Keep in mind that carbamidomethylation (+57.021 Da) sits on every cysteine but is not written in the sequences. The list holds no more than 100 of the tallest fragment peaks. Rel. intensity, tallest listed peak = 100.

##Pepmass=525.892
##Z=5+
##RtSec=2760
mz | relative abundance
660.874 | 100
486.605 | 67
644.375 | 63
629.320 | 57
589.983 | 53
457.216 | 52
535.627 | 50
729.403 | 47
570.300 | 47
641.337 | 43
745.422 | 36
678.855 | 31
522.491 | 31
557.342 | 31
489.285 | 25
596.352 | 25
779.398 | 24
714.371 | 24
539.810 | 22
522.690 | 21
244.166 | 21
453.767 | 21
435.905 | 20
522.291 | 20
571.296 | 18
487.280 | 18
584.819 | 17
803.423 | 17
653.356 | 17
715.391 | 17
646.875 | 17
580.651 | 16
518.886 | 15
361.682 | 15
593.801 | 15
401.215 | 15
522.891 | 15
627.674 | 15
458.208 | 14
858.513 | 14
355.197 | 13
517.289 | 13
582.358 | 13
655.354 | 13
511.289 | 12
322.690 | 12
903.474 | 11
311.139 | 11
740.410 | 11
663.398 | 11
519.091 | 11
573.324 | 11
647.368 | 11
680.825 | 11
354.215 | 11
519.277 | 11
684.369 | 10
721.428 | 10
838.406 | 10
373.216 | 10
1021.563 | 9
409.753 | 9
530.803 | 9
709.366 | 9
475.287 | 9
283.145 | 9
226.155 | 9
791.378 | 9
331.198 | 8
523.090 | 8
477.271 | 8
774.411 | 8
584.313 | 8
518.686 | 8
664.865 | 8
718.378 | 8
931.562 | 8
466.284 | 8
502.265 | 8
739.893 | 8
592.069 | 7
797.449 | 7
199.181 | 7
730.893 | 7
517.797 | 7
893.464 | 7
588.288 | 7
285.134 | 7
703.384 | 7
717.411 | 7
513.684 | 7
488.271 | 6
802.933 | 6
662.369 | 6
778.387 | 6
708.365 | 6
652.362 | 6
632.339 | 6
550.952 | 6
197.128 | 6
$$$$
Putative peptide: TRLRAPPNATLEHFYLTSGKQPK [confident]
Elemental formula: C118H189N35O33 | Monoisotopic mass: 2624.4187 Da | Matched intensity: 52% | From protein: Ceramide synthase 2 (CERS2, Q96G23) | Order not shown by the fragments: T1-N8, K20-Q21, P22-K23
Matched peaks: {"660.874": "b12^2", "486.605": "b13^3", "644.375": "y6", "589.983": "b15^3", "535.627": "b14^3", "729.403": "b13^2", "745.422": "y7", "522.491": "prec-NH3^5", "557.342": "y5", "489.285": "b9^2", "596.352": "b11^2", "539.810": "b10^2", "522.690": "prec-NH3^5 13C", "244.166": "y2", "453.767": "b8^2", "435.905": "y11^3", "522.291": "prec-H2O^5", "584.819": "y10^2", "653.356": "y11^2", "401.215": "internal-SGKQ", "522.891": "prec-NH3^5 13C2", "627.674": "b16^3", "858.513": "y8", "355.197": "y3-NH3", "511.289": "y9^2", "322.690": "y6^2", "311.139": "internal-FY", "354.215": "b3-NH3", "373.216": "y7^2", "1021.563": "y9", "530.803": "b10-H2O^2", "709.366": "b19^3", "283.145": "internal-FY-CO", "226.155": "y2-H2O", "523.090": "prec-NH3^5 13C3", "774.411": "y13^2", "285.134": "internal-HF", "802.933": "b14^2", "652.362": "b12-NH3^2"}

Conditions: The sample originates from Homo sapiens. Recorded for this sample: strain: U2OS; treatment: untreated; time: 0 h; extract: His10-SUMO-2 conjugate purification (denaturing). Enzyme: trypsin. Fragmentation: HCD.